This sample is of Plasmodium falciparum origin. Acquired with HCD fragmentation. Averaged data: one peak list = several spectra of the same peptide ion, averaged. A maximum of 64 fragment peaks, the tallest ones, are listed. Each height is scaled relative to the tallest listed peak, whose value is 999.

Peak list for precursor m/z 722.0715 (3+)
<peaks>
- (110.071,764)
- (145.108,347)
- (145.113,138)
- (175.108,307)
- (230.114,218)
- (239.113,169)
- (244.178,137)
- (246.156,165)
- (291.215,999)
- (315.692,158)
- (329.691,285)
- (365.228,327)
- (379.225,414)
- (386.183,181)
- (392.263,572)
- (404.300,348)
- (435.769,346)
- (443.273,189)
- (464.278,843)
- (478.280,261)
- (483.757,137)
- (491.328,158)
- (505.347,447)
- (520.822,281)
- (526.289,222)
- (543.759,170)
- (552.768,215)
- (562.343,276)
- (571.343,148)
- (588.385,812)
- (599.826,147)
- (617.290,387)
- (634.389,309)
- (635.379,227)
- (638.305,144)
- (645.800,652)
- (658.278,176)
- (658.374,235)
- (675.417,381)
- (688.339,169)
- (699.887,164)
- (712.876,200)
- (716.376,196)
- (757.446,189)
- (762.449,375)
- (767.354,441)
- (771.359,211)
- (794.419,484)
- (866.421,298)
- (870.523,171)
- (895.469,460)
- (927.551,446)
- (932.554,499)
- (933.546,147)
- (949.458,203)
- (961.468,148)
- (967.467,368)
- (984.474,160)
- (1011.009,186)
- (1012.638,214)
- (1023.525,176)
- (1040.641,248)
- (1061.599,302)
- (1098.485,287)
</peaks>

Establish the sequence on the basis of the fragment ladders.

Precursor record: m/z 722.0715 | charge 3+ | neutral mass 2163.193 Da.

The y series goes from the C-terminus, and its starting value is water plus a proton (19.018):
y1 291.215: +272.197 = K(+144.10)
y2 404.300: +113.085 = L/I
y3 505.347: +101.047 = T
y4 634.389: +129.042 = E
y? 794.419: +160.030 = tentatively C + G, order unknown
y? 895.469: +101.050 = T
y? 1023.525: +128.056 = Q
From the last y ion to the intact peptide (MH+): 1140.67 = a gap that this step does not resolve

b-ion series, N-terminus onward, starting at 1.007 (a proton):
b? 658.374: +657.367 = a gap that this step does not resolve
b? 757.446: +99.072 = V
b? 870.523: +113.077 = L/I
b? 927.551: +57.028 = G
b? 1040.641: +113.090 = L/I

b 1040.641 plus y 1023.525 differs from the neutral mass plus two protons by 101.04 = T

These singly charged ions give only part of the sequence: [657.367 Da]VLGLTQT[160.030 Da]ETLK(+144.10). Read L as L or I.

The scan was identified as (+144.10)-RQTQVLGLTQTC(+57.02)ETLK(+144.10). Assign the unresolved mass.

657.367 = (+144.10)-RQTQ (calculated 657.368)
160.030 = C(+57.02) (calculated 160.031)
Calculated mass 2163.193 Da; observed 2163.193 Da.

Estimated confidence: almost certain, 99%
Peak labels: {"y_1": 291.22, "y_2": 404.30, "y_3": 505.35, "y_4": 634.39, "y_5": 794.42, "y_6": 895.47, "y_7": 1023.53, "b_4": 658.37, "b_4^2": 329.69, "b_5": 757.45, "b_5^2": 379.23, "b_6": 870.52, "b_6^2": 435.77, "b_7": 927.55, "b_7^2": 464.28, "b_8": 1040.64, "b_8^2": 520.82, "b_9^2": 571.34, "b_10^2": 635.38, "b_9-18^2": 562.34, "a_8": 1012.64, "intact tag": 145.11}